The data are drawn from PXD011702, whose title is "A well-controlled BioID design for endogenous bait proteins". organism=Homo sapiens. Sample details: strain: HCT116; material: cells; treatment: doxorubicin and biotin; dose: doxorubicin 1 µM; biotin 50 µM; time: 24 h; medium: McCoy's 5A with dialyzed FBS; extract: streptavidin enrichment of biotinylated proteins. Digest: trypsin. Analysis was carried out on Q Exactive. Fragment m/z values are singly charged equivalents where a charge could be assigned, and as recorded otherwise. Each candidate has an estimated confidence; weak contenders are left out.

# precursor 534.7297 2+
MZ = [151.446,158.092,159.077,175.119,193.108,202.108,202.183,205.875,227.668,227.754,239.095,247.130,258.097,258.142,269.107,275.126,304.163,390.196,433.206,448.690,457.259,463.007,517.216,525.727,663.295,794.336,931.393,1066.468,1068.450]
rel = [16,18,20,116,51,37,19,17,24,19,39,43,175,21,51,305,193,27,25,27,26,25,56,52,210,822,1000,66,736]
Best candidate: HHMTEEER, 99%
Chemical formula: C42H65N15O16S
Precursor mass error: -0.6 ppm
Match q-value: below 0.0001
Source protein: Protein ITPRID2 (ITPRID2, P28290)
Residues: 991-998
Order not fixed by the main ion series: T4-E5
Peak identities: y7 (931.393), y6 (794.336), prec (1068.450), b2 (275.126), y5 (663.295), y2 (304.163), y1 (175.119), prec-H2O^2 (525.727), int. HM (269.107), a2 (247.130), y3 (433.206), y1-NH3 (158.092)